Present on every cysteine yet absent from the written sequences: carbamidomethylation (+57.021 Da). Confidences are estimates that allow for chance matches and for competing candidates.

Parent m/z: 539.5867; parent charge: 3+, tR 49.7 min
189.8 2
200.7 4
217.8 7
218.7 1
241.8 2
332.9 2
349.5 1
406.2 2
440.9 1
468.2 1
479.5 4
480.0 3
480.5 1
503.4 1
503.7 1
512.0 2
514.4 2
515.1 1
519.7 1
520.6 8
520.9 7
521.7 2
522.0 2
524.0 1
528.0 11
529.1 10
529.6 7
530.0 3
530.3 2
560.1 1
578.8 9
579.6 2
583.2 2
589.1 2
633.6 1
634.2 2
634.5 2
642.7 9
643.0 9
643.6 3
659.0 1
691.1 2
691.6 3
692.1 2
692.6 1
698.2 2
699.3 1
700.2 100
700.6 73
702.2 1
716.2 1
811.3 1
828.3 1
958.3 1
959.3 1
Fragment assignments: 512.0 [y4], 698.2 [y6], 479.5 [y8^2], 529.6 [y9^2], 578.8 [y10^2], 642.7 [y11^2], 700.2 [y12^2], 217.8 [b2], 691.1 [y12-18^2], 699.3 [y6 isotope]
Possible identities:
1) GCDQVVFLDAAEHR 0.99
Modified residues: only the fixed ones | Formula: C68H105N21O23S | Cleavages seen: 7 of 13 | Residues whose order the peaks leave open: G1-C2, F7-L8, D9-A10, A11-R14

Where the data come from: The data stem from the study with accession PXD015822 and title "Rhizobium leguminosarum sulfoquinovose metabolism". Sample organism: Rhizobium cf. leguminosarum. Experimental condition: material: whole cell lysate; treatment: sulfoquinovose. The protein sample was treated with trypsin for digestion. Acquired on LTQ Orbitrap Elite with CID. Fragment tolerance: 0.5 m/z.